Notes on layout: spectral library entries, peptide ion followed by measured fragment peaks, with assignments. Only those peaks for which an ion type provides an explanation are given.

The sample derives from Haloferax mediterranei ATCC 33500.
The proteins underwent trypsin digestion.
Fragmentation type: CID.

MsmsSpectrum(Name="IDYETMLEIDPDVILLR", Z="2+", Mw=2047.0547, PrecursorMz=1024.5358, peak_mz=np.array([86.10, 233.09, 288.20, 392.18, 401.28, 408.14, 514.37, 521.22, 613.44, 735.31, 753.32, 825.52, 866.40, 940.55, 995.44, 1053.63, 1182.67, 1295.77, 1426.80]), relInt=np.array([45.46, 22.09, 29.76, 39.23, 36.08, 27.56, 21.83, 20.84, 32.10, 52.98, 94.87, 68.07, 23.10, 100.00, 77.44, 99.37, 77.64, 50.88, 27.29]), ion=["imm. L/I", "TM internal", "y2", "b3", "y3", "DYE internal", "y4", "b4", "y5", "b6-H2O", "b6", "y7", "b7", "y8", "b8", "y9", "y10", "y11", "y12"])
Posterior probability: 99%

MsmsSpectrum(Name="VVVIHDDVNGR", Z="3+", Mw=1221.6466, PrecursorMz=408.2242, peak_mz=np.array([72.08, 86.10, 110.07, 158.09, 171.15, 175.12, 199.14, 251.15, 253.09, 346.18, 350.22, 445.25, 463.23, 512.76, 560.28, 562.30, 675.31, 812.36, 925.44]), relInt=np.array([100.00, 6.30, 11.50, 1.35, 45.56, 2.05, 16.71, 2.68, 1.54, 3.06, 4.02, 4.50, 14.23, 39.75, 3.95, 18.79, 13.07, 8.61, 1.80]), ion=["imm. V", "imm. L/I", "imm. H", "y1-NH3", "a2", "y1", "b2", "IH internal", "HD internal", "y3", "VIH internal", "y4", "y8²⁺", "y9²⁺", "y5", "y10²⁺", "y6", "y7", "y8"])
Posterior probability: 99%

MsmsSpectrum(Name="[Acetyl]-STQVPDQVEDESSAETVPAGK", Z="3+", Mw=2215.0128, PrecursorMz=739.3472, peak_mz=np.array([74.06, 101.07, 129.07, 204.13, 212.10, 213.09, 230.11, 245.08, 341.14, 354.21, 359.15, 372.23, 440.22, 458.23, 471.29, 572.34, 670.30, 701.37, 859.45, 870.90, 879.91, 946.48, 1190.54, 1319.58]), relInt=np.array([13.04, 6.18, 12.37, 16.58, 9.31, 43.58, 31.45, 10.52, 93.60, 7.26, 79.30, 100.00, 16.64, 58.01, 20.67, 10.31, 6.78, 7.62, 9.37, 9.74, 28.05, 11.55, 9.15, 6.24]), ion=["y1²⁺", "imm. Q", "AG internal", "y2", "TQ-H2O internal", "b2-H2O", "TQ internal", "ED internal", "b3-H2O", "y4-H2O", "b3", "y4", "b4-H2O", "b4", "y5", "y6", "b6", "y7", "y9", "y17-H2O²⁺", "y17²⁺", "y10", "y12", "y13"])
Posterior probability: 99%

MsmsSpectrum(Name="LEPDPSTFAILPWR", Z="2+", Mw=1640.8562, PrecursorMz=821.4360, peak_mz=np.array([70.06, 86.09, 175.12, 213.09, 215.14, 243.13, 340.18, 344.17, 458.25, 571.33, 594.33, 617.32, 645.29, 684.41, 691.37, 700.37, 755.46, 887.41, 902.53, 1003.56, 1071.53, 1187.65, 1399.73]), relInt=np.array([3.69, 4.53, 2.92, 17.35, 6.23, 10.69, 2.59, 1.73, 7.68, 11.51, 10.96, 1.54, 1.89, 2.38, 1.87, 100.00, 3.64, 1.61, 3.98, 3.07, 1.78, 5.80, 6.54]), ion=["imm. P", "imm. L/I", "y1", "PD internal", "a2", "b2", "b3", "y2-NH3", "y3", "y4", "y10²⁺", "PSTFAI internal", "PDPSTF internal", "y5", "y12-H2O²⁺", "y12²⁺", "y6", "b8", "y7", "y8", "b10", "y10", "y12"])
Posterior probability: 99%